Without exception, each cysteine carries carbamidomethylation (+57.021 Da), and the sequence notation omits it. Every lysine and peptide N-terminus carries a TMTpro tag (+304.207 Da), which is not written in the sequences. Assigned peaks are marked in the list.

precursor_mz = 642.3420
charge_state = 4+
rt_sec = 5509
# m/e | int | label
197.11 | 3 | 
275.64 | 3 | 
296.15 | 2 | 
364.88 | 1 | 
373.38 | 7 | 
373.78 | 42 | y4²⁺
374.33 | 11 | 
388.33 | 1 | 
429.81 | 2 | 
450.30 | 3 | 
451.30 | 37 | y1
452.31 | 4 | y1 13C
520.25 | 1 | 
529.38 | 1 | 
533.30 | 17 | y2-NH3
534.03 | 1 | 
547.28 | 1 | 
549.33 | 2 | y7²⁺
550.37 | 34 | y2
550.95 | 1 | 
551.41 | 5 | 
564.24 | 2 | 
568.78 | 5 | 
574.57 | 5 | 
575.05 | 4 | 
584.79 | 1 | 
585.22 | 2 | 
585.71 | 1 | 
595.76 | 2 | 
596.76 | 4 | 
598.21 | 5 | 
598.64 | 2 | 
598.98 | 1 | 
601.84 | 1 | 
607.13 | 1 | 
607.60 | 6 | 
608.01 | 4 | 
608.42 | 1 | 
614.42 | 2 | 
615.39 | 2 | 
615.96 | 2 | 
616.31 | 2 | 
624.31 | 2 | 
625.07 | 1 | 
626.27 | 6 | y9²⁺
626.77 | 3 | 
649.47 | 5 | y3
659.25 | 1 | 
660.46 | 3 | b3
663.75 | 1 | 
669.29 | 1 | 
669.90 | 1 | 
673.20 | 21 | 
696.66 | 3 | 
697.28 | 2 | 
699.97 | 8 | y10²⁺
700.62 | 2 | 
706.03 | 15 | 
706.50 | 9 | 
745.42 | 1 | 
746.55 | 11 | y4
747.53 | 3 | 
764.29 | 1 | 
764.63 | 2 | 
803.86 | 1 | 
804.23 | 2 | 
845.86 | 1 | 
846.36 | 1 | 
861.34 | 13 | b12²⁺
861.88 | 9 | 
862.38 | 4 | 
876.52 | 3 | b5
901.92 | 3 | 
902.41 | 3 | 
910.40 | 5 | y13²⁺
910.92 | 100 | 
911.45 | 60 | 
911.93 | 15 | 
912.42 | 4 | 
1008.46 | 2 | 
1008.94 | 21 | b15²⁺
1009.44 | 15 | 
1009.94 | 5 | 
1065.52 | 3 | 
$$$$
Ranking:
#1 ELLSEYEFPGDDVPVVK, carrying a sodium ion in place of a proton (+21.982 Da) at an undetermined site, probability 0.90
Protein: Elongation factor Tu (tuf, A0A291QDM5)
Precursor neutral mass: 2565.339 Da

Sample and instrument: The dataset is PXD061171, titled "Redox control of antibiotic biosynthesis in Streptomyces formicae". The specimen is from Streptomyces formicae. Sample conditions: material: whole-cell biomass; medium: SFM agar; time: 5 days growth. Cleaved with trypsin. Acquired on Orbitrap Eclipse with CID. Fragment masses are of low resolution, good to about 0.5 m/z.